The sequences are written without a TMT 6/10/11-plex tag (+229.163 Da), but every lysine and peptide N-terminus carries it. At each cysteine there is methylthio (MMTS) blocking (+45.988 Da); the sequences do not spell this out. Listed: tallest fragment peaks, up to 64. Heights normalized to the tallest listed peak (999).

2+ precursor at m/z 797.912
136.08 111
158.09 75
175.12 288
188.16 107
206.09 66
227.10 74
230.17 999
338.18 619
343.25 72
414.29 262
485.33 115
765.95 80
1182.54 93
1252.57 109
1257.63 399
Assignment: LAATQQNWDYR
Assignment confidence: near certain
Calculated mass: 1593.8102 Da | Share of listed intensity explained: 88% | Observed mass: 1593.809 Da
Annotated peaks: 230.17 (cleaved tag) | 338.18 (y2) | 1257.63 (b9) | 175.12 (y1) | 414.29 (b2) | 485.33 (b3) | 136.08 (imm Y) | 1252.57 (y10) | 158.09 (y1-NH3) | 343.25 (b1)

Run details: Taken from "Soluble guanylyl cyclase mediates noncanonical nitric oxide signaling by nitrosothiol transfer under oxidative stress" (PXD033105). Species listed for the study: Mus musculus and Rattus norvegicus. Digestion was done with trypsin. For these measurements the instrument was Q Exactive HF.